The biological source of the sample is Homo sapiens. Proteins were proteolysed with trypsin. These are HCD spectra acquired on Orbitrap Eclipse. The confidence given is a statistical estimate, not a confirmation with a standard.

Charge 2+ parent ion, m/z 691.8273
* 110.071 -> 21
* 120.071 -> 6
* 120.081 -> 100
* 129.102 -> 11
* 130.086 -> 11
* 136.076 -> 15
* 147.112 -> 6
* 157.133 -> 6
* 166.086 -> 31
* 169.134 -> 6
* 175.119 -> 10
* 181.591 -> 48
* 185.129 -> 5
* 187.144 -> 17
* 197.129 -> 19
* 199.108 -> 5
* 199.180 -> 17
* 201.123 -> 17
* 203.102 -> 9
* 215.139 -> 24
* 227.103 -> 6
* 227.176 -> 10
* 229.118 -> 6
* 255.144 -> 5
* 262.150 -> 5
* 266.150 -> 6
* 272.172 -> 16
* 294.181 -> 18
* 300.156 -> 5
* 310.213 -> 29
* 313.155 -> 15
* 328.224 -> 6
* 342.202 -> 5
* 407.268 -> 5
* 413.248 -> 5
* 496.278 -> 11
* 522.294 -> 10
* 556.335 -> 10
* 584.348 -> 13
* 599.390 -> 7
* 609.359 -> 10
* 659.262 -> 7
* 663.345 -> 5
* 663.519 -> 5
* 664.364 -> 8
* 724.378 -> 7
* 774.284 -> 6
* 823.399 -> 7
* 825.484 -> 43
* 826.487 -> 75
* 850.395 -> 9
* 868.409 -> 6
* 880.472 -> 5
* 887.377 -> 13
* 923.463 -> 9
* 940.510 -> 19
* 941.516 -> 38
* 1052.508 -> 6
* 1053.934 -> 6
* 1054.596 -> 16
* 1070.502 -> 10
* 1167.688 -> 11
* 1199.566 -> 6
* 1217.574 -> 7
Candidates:
#1 TTPPVLDSDGSFF (high)
Modifications: none
Chemical formula: C63H91N13O22
Theoretical neutral mass: 1381.6402 Da
Error: -0.1 ppm
Share of listed intensity explained: 33%
Bond coverage: 7 of 12
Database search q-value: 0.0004
Residues whose order the peaks leave open: P4-V5, S8-S11
Ions assigned: immonium F 120.081 | y1 166.086 | b2 203.102 | int(PPV) 294.181 | b3 300.156 | int(PVL) 310.213 | y2 313.155 | int(PPVL) 407.268 | b5 496.278 | int(PPVLD) 522.294 | b6 609.359 | y6 659.262 | b7 724.378 | y7 774.284 | y8 887.377 | b11-18 1052.508 | b11 1070.502 | b12-18 1199.566 | b12 1217.574